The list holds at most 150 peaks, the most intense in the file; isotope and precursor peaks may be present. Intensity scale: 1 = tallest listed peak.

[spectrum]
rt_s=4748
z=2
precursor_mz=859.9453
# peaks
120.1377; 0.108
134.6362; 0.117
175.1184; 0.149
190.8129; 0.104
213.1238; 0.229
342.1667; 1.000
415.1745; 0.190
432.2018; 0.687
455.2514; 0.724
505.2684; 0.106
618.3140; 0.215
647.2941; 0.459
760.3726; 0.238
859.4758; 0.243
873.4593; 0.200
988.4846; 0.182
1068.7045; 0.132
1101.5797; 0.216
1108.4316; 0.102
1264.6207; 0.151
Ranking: {"(ac)-GLELYLDLLSQPC(cam)R": "99%"}
Matched intensity: 85%; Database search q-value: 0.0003; Precursor neutral mass: 1717.876 Da
What each peak is: 175.1184 y1, 432.2018 y3, 647.2941 y5, 760.3726 y6, 873.4593 y7, 988.4846 y8, 1101.5797 y9, 1264.6207 y10, 213.1238 b2, 342.1667 b3, 455.2514 b4, 618.3140 b5, 415.1745 y3-NH3, 505.2684 int(LYLD)

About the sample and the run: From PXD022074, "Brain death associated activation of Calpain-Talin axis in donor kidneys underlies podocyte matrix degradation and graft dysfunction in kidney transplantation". Species: Homo sapiens. Proteolysis was carried out with trypsin. Spectra from Q Exactive HF.